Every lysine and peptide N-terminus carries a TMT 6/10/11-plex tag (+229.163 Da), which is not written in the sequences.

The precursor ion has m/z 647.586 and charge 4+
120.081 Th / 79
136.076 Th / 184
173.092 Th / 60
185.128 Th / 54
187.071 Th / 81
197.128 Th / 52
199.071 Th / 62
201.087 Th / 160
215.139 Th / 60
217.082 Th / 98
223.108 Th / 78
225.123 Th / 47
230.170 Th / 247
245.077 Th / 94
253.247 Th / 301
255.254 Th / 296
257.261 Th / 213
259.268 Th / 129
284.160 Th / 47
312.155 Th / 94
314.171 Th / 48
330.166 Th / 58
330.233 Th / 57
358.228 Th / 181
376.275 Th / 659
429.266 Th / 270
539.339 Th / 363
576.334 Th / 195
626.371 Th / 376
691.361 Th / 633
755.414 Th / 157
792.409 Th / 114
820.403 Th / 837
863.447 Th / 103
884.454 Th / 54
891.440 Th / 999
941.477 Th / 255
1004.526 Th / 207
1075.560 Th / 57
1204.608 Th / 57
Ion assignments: y1 = 376.275 | y2 = 539.339 | y3 = 626.371 | y4 = 755.414 | y5 = 884.454 | y6 = 941.477 | y12^2 = 792.409 | b1 = 358.228 | b2 = 429.266 | b3 = 576.334 | b4 = 691.361 | b5 = 820.403 | b6 = 891.440 | b7 = 1004.526 | b8 = 1075.560 | b9 = 1204.608 | a1 = 330.233 | a6 = 863.447 | EA-CO internal = 173.092 | AI internal = 185.128 | GE internal = 187.071 | TL-H2O internal = 197.128 | DT-H2O internal = 199.071 | EA internal = 201.087 | TL internal = 215.139 | DT internal = 217.082 | DE internal = 245.077 | LDT-H2O internal = 312.155 | EAI internal = 314.171 | LDT internal = 330.166 | immonium F = 120.081 | immonium Y = 136.076 | intact tag = 230.170
Peptide candidates:
1. QAFDEAIAELDTLGEESYK - very high
Mods: only the fixed ones
Elemental formula: C109[13C]8H181N23[15N]2O40
Calculated monoisotopic mass: 2586.3107 Da
Intensity explained: 86%
Observed mass: 2586.315 Da

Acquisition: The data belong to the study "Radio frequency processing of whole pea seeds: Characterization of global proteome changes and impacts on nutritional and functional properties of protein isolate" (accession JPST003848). Species sampled: Lathyrus oleraceus subsp. oleraceus. Enzyme used for proteolysis: trypsin. Spectra were acquired on Q Exactive.